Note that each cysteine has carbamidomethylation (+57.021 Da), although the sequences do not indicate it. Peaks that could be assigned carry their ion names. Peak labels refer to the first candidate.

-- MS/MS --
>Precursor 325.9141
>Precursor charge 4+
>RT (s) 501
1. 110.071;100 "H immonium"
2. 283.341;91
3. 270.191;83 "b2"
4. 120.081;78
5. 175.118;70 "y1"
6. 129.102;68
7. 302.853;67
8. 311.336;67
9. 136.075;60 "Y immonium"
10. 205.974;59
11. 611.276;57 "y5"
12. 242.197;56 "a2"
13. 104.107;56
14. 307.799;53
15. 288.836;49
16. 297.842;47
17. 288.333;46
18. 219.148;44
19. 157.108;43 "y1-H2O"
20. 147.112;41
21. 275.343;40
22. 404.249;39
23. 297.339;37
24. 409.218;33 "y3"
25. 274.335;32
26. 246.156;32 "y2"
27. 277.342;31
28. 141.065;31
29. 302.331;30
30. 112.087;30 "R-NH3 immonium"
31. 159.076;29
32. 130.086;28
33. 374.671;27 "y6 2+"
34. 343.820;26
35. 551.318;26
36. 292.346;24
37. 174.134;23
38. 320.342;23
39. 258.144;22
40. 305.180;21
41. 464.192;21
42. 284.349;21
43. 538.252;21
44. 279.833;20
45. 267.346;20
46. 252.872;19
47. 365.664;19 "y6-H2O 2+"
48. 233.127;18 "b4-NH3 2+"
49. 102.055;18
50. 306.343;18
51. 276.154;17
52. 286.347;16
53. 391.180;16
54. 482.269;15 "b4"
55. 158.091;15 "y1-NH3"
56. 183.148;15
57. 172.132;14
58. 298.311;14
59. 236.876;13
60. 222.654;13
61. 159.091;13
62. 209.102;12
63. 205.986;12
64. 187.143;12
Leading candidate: RLPDAHSDYAR
Match probability: 0.99
Modified residues: none
Chemical formula: C55H85N19O18
Calculated monoisotopic mass: 1299.6320 Da
Explained intensity: 30%
Protein: RNA-binding protein 14 (Rbm14, Q8C2Q3)
Species: Mus musculus
Precursor neutral mass: 1299.627 Da
Order not shown by the fragments: R1-L2, P3-D4, S7-D8

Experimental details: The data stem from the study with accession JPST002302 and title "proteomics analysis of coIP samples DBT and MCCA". This one is from Mus musculus. Conditions of this sample: treatment: anti-MCCA antibody pull-down. For digestion, trypsin was used. Which instrument and fragmentation? Q Exactive and HCD.